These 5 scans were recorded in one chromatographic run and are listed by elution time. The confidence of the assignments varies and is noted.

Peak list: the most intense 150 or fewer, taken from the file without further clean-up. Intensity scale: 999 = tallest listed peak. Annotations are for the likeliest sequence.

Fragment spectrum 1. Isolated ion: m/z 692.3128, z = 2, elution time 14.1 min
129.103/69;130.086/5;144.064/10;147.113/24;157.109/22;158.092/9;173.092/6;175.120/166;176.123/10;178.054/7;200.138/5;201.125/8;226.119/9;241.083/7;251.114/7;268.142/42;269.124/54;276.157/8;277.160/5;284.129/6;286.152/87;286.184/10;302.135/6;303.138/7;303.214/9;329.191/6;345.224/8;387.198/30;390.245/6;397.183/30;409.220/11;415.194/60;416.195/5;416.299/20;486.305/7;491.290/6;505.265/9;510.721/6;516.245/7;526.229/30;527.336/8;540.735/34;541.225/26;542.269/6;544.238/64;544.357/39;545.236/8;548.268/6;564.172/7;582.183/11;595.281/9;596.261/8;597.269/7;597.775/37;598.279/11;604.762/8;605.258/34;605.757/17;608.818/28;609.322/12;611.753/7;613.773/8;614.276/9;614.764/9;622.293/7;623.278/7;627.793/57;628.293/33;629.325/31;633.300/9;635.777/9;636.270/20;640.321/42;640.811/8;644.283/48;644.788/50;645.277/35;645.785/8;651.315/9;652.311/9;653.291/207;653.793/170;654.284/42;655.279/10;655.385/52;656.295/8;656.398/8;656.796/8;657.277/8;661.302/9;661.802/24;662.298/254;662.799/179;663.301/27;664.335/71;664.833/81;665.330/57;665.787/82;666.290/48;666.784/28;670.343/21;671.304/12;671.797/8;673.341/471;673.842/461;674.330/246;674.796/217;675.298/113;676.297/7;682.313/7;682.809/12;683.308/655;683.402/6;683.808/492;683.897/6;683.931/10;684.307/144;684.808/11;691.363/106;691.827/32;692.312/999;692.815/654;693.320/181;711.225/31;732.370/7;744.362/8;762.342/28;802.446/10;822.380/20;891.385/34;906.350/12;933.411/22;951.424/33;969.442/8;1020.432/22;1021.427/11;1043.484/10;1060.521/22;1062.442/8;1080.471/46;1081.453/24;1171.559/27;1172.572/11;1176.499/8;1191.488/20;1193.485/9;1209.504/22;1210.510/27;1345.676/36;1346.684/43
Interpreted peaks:
ion	m/z
y1-H2O	157.11
y1-NH3	158.09
y1	175.12
y1+i	176.12
b2-H2O	268.14
b2-NH3	269.12
b2	286.15
y2-NH3	286.18
y2	303.21
a3	387.20
b3-H2O	397.18
b3	415.19
b3+i	416.20
y3	416.30
y4-NH3	527.34
y8-H2O²⁺	540.74
y8-NH3²⁺	541.23
y4	544.36
b4-H2O	564.17
b4	582.18
b9-H2O²⁺	596.26
b9²⁺	605.26
b9²⁺+i	605.76
y9²⁺	627.79
y9²⁺+i	628.29
y5-H2O	655.39
precursor-H2O²⁺	683.31
precursor-H2O²⁺+i	683.81
precursor-H2O²⁺+2i	684.31
precursor-H2O²⁺+3i	684.81
precursor²⁺	692.31
precursor²⁺+i	692.82
precursor²⁺+2i	693.32
b5	711.23
y6	802.45
y7-H2O	951.42
y7	969.44
y8-H2O	1080.47
y8-NH3	1081.45
b9-H2O	1191.49
b9	1209.50
b9+i	1210.51
Shortlist:
1. EREEEEQLKR with a calcium ion in place of two protons (+37.947 Da) (unlocalised) (confidence 90%)

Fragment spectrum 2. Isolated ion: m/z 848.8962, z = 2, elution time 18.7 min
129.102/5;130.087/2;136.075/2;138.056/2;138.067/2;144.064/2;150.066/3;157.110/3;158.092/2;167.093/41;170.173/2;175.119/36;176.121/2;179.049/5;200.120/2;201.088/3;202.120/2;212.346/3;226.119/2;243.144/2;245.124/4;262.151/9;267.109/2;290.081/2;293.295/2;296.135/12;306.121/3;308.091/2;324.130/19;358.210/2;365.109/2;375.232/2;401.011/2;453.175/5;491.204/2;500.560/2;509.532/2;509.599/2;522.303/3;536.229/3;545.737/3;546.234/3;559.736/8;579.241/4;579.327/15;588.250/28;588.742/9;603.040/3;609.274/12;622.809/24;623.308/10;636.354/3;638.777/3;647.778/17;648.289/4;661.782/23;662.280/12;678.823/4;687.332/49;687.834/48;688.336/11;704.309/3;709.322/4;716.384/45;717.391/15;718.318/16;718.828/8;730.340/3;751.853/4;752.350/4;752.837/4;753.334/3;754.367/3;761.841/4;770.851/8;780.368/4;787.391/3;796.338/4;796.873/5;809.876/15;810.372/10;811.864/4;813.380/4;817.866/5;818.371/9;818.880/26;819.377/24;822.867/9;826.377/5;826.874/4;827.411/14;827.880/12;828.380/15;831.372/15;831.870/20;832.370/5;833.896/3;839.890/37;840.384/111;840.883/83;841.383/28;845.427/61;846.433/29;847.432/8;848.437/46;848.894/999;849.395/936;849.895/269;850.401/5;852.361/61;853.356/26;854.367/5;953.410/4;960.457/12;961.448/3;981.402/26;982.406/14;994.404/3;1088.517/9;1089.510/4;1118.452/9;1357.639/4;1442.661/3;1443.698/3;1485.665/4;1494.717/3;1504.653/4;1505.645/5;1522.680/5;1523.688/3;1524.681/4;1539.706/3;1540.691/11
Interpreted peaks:
ion	m/z
y1-H2O	157.11
y1-NH3	158.09
a1	167.09
y1	175.12
y1+i	176.12
y2-NH3	245.12
y2	262.15
int. EH	267.11
a2	296.14
b2-H2O	306.12
b2	324.13
y3-NH3	358.21
y3	375.23
b3	453.18
b7²⁺	491.20
y4	522.30
b8²⁺	559.74
b9-H2O²⁺	579.24
y5	579.33
b9²⁺	588.25
b4	609.27
y10²⁺	622.81
y10²⁺+i	623.31
b10²⁺	661.78
b10²⁺+i	662.28
y11-NH3²⁺	678.82
y11²⁺	687.33
y11²⁺+i	687.83
y11²⁺+2i	688.34
b11-H2O²⁺	709.32
y6	716.38
y6+i	717.39
b11²⁺	718.32
y12²⁺	751.85
y12²⁺+i	752.35
b12-H2O²⁺	752.84
b12-H2O²⁺+i	753.33
b12²⁺	761.84
y7-H2O	827.41
precursor-H2O²⁺	839.89
precursor-NH3²⁺	840.38
precursor-NH3²⁺+i	840.88
precursor-NH3²⁺+2i	841.38
y7	845.43
y7+i	846.43
y7+2i	847.43
precursor²⁺	848.89
precursor²⁺+i	849.40
precursor²⁺+2i	849.90
precursor²⁺+3i	850.40
b6	852.36
a7	953.41
y8	960.46
b7	981.40
b7+i	982.41
y9	1088.52
b8	1118.45
y12-NH3	1485.67
b12-H2O	1504.65
b12-NH3	1505.65
b12	1522.68
b12+i	1523.69
b12+2i	1524.68
Shortlist:
1. H(cam)EERQDEHGFISR (confidence 35%)
2. (cam)-HEERQDEHGFISR (confidence 30%)

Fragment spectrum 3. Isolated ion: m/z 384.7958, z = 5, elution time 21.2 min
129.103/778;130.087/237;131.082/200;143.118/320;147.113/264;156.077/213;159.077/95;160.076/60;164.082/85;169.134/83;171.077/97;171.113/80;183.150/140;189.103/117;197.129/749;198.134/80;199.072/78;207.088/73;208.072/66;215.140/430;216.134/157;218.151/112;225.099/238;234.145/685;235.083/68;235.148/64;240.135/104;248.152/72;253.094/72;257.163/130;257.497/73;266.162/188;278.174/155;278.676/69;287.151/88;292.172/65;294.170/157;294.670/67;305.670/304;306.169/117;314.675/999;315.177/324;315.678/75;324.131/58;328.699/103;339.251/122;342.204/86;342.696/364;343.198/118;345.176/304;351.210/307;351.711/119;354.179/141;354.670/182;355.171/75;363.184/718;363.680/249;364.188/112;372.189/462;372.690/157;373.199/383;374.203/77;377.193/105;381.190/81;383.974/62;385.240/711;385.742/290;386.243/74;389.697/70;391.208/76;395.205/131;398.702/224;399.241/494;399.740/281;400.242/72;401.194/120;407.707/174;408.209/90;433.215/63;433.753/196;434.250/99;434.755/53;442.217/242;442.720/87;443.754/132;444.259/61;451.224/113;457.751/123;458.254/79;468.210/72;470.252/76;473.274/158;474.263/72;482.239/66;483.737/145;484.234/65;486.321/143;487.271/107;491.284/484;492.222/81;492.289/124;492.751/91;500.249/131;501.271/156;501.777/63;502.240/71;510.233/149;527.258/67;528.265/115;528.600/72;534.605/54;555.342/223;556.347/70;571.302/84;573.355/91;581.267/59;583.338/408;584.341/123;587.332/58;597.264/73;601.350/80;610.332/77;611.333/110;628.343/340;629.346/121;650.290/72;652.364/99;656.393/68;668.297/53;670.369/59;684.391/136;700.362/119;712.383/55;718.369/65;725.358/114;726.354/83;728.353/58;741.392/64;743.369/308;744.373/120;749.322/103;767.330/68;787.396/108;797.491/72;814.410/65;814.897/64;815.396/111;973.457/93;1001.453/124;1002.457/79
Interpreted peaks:
ion	m/z
y1-H2O	129.10
y1-NH3	130.09
y1	147.11
y2-H2O	266.16
b3-NH3	354.18
b10³⁺	377.19
precursor-H2O⁵⁺	381.19
y7-H2O²⁺	451.22
b4-H2O	482.24
b4	500.25
y4-NH3	510.23
y4	527.26
b5-H2O	597.26
a6	700.36
b6	728.35
a7	787.40
b7	815.40
Shortlist:
1. KNQEN(deam)ISSVKYTQDHK (confidence 35%)
2. KN(deam)QENISSVKYTQDHK (confidence 10%)

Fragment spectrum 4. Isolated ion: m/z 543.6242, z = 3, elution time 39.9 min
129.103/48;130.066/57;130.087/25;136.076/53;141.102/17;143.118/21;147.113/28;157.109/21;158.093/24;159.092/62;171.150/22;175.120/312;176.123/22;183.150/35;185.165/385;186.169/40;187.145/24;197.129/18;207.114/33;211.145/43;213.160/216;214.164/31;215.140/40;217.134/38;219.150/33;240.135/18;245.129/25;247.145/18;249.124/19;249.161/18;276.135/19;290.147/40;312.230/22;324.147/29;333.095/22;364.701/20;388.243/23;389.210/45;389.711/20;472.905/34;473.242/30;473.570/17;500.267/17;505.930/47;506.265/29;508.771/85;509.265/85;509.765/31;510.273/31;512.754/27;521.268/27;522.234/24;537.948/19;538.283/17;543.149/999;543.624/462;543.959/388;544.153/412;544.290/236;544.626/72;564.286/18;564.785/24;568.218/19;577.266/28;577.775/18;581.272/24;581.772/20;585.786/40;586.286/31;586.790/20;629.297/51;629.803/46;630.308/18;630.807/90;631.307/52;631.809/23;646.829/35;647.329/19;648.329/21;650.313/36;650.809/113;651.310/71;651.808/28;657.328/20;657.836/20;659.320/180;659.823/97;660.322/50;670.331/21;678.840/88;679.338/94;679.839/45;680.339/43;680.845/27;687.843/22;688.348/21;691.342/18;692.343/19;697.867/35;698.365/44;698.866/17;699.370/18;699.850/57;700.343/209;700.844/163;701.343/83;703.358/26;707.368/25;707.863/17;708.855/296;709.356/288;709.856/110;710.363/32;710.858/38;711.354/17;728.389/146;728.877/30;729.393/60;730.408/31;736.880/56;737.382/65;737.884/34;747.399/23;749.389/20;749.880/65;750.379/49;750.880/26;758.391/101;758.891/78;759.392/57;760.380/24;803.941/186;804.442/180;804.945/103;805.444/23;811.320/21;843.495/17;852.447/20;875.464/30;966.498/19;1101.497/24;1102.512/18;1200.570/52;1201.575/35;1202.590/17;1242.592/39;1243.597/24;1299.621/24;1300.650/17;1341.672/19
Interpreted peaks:
ion	m/z
y1-H2O	157.11
y1-NH3	158.09
y1	175.12
y1+i	176.12
a2	185.17
a2+i	186.17
b2	213.16
b2+i	214.16
int. VF-CO	219.15
int. VF	247.15
int. FQ	276.14
b3	312.23
y3	388.24
y6²⁺	389.21
y6²⁺+i	389.71
y11³⁺	472.91
y11³⁺+i	473.24
y12³⁺	505.93
y12³⁺+i	506.27
y8-NH3²⁺	512.75
y8²⁺	521.27
precursor-NH3³⁺	537.95
precursor-NH3³⁺+i	538.28
precursor³⁺	543.62
precursor³⁺+i	543.96
precursor³⁺+2i	544.29
precursor³⁺+3i	544.63
y9-NH3²⁺	577.27
y9²⁺	585.79
y9²⁺+i	586.29
y9²⁺+2i	586.79
y10-H2O²⁺	650.31
y10-NH3²⁺	650.81
y10-NH3²⁺+i	651.31
y10-NH3²⁺+2i	651.81
y10²⁺	659.32
y10²⁺+i	659.82
y10²⁺+2i	660.32
y11-H2O²⁺	699.85
y11-NH3²⁺	700.34
y11-NH3²⁺+i	700.84
y11-NH3²⁺+2i	701.34
y11²⁺	708.86
y11²⁺+i	709.36
y11²⁺+2i	709.86
y11²⁺+3i	710.36
y12-H2O²⁺	749.39
y12-NH3²⁺	749.88
y12-NH3²⁺+i	750.38
y12-NH3²⁺+2i	750.88
y12²⁺	758.39
y12²⁺+i	758.89
y12²⁺+2i	759.39
y6-NH3	760.38
b7	852.45
b8	966.50
y10-H2O	1299.62
Shortlist:
1. LVVFELENFQGRR plus a sodium ion in place of a proton (+21.982 Da), site not determined (confidence 90%)

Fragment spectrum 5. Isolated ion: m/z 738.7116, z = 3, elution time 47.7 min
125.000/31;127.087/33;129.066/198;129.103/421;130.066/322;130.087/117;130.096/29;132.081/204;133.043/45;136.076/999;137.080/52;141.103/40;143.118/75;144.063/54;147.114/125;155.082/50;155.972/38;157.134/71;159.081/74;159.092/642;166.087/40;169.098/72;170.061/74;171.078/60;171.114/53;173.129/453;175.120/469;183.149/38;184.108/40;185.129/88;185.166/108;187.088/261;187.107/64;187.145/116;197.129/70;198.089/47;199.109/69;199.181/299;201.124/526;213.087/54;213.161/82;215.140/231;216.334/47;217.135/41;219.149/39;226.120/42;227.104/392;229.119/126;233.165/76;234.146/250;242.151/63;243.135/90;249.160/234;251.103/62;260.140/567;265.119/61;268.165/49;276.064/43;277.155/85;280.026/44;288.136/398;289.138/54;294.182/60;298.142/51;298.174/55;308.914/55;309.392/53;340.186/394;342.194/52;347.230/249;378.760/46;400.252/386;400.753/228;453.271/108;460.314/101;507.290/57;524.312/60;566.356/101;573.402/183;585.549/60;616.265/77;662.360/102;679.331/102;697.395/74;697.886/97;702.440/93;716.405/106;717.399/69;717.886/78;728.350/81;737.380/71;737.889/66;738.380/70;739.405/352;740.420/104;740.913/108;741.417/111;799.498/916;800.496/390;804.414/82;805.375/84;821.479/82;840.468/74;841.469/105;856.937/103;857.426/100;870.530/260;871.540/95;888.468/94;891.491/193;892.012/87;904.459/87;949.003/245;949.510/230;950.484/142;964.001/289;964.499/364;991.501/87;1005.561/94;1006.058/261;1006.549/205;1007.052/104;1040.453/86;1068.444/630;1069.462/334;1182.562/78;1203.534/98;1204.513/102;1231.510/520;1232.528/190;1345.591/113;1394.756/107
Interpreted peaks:
ion	m/z
y1-H2O	129.10
y1-NH3	130.09
imm(C(cam))	133.04
imm(Y)	136.08
imm(Y)+i	137.08
int. AP-CO	141.10
y1	147.11
int. LA-CO	157.13
imm(W)	159.09
int. AP	169.10
int. TP-CO	171.11
int. LS-CO	173.13
int. LA	185.13
int. TL-CO	187.15
int. TL-H2O	197.13
int. TP	199.11
int. LS	201.12
int. TL	215.14
int. PE	227.10
y2	234.15
int. EI	243.14
int. YL-CO	249.16
a2	260.14
int. YL	277.16
b2	288.14
b2+i	289.14
int. APE	298.14
int. PEI	340.19
y3	347.23
y7²⁺	400.25
y7²⁺+i	400.75
int. PEII	453.27
y4	460.31
int. PEIIL	566.36
y5	573.40
y12²⁺	697.89
y6	702.44
y7	799.50
y7+i	800.50
y15²⁺	856.94
y8	870.53
y8+i	871.54
y16-H2O²⁺	904.46
y17²⁺	964.00
y17²⁺+i	964.50
a9	1040.45
b9	1068.44
b10	1231.51
y12	1394.76
Shortlist:
1. TWTLC(cam)GTPEYLAPEIILSK plus a sodium ion in place of a proton (+21.982 Da), site not determined (confidence 90%)

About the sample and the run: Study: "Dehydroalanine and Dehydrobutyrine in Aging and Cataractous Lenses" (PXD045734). The sample was taken from Homo sapiens. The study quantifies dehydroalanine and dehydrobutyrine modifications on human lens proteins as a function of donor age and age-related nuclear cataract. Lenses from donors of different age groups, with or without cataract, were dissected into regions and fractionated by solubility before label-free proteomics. Conditions of this sample: material: lens fiber cells; extract: urea-insoluble fraction. Enzyme: trypsin. Run on Q Exactive, fragmented with HCD.